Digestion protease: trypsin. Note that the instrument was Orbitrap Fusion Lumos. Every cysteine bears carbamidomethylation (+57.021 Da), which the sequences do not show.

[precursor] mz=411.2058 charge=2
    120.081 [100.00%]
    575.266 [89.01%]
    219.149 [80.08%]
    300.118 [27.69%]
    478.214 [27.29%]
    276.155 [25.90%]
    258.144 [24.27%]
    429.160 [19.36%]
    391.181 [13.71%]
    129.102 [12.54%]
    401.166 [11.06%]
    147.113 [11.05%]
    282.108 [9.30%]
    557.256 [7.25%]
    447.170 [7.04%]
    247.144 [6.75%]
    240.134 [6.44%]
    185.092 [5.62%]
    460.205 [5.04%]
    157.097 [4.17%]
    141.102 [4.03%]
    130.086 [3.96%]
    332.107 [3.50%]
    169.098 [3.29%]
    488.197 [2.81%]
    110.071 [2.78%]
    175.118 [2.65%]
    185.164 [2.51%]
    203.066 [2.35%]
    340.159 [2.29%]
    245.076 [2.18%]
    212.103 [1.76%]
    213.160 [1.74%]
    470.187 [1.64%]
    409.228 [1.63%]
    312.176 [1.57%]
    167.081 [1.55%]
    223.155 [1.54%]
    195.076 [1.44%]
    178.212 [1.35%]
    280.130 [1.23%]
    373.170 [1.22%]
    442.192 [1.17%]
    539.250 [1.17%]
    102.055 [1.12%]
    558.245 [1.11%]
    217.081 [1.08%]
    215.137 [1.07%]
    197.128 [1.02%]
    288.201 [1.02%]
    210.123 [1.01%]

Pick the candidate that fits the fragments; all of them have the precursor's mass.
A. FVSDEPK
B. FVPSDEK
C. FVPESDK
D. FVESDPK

B.

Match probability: 99%
Labelled peaks: 102.06 immonium E, 120.08 immonium F, 129.10 y1-H2O+, 130.09 y1-NH3+, 147.11 y1+, 157.10 internal PS-CO, 167.08 internal PS-H2O, 185.09 internal PS, 197.13 internal VP, 203.07 internal SD, 217.08 internal DE-CO, 219.15 a2+, 245.08 internal DE, 247.14 b2+, 258.14 y2-H2O+, 276.16 y2+, 282.11 internal PSD-H2O, 300.12 internal PSD, 332.11 internal SDE, 373.17 y3-H2O+, 391.18 y3+, 429.16 internal PSDE, 460.21 y4-H2O+, 478.21 y4+, 557.26 y5-H2O+, 575.27 y5+